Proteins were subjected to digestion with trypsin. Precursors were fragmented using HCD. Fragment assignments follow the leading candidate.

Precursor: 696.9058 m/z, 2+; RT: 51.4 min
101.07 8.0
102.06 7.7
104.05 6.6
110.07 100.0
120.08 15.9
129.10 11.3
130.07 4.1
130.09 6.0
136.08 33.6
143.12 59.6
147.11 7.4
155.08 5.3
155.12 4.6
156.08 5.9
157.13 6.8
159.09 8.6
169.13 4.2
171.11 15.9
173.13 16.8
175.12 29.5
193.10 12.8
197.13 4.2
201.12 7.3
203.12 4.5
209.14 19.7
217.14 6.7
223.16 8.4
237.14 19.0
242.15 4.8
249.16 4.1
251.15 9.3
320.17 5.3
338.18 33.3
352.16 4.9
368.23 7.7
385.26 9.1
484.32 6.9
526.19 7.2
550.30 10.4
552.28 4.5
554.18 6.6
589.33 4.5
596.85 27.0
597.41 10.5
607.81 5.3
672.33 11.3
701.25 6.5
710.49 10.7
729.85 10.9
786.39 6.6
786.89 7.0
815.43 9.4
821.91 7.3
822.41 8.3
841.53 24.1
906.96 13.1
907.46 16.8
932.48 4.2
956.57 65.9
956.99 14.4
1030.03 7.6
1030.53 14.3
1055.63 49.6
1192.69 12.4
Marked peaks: 110.07 imm(H), 956.57 y8, 1055.63 y9, 338.18 b3, 175.12 y1, 596.85 y10²⁺, 841.53 y7, 209.14 int VH-CO, 237.14 int VH, 173.13 a2, 1192.69 y10, 710.49 y6, 597.41 y5, 385.26 y3, 368.23 y3-NH3, 201.12 b2, 484.32 y4, 104.05 imm(M), 320.17 b3-H2O, 352.16 int HVD, 552.28 b5, 197.13 int VP, 169.13 int VP-CO
Possible sequences:
  TVHVDMLIVPLR	0.99
Modifications: none
Calculated monoisotopic mass: 1391.7959 Da
Intensity explained: 53%
Bonds covered: 9 of 11
Precursor neutral mass: 1391.797 Da
Peptide ends: one end was not made by the enzyme
Order not shown by the fragments: T1-V2, P10-L11